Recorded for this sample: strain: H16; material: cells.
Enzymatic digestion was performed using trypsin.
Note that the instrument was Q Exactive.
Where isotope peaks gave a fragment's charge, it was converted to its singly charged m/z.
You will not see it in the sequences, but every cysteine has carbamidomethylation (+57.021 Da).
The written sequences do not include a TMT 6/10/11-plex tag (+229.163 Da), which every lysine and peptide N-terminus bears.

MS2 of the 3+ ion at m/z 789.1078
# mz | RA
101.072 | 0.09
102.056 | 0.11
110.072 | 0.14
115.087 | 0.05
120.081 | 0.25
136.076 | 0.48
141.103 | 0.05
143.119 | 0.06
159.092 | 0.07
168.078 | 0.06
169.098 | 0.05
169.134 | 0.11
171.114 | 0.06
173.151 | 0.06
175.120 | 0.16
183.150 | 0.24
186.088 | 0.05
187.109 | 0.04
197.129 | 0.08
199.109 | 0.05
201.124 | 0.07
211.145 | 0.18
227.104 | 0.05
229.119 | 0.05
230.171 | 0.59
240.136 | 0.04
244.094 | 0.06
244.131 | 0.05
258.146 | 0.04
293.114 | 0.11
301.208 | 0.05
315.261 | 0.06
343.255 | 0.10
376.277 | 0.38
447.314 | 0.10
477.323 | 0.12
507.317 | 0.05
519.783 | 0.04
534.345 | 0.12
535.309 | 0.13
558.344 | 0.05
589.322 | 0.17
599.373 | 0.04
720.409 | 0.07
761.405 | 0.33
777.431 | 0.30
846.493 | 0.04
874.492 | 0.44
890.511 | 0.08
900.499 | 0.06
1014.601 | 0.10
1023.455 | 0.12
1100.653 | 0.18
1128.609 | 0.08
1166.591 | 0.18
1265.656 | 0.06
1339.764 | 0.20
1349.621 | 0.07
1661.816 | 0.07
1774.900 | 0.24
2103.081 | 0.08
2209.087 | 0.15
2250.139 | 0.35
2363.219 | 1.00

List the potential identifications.
ASFPEIYEVPLLGGQ(deam)SAK (prob. 98%)

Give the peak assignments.
102.056	imm. E
120.081	imm. F
136.076	imm. Y
230.171	cleaved tag
244.094	int(GGQ(deam))
301.208	b(1)
376.277	y(1)
447.314	y(2)
507.317	a(3)
534.345	y(3)
535.309	b(3)
720.409	y(5)
761.405	b(5)
777.431	y(6)
846.493	a(6)
874.492	b(6)
890.511	y(7)
1100.653	y(9)
1166.591	b(8)
1265.656	b(9)

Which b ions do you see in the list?
b1, b3, b5, b6, b8 and b9.

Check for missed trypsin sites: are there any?
Count: 0.

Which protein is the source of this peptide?
Cytochrome c (H16_A1120, Q0KCL0), residues 47 to 64.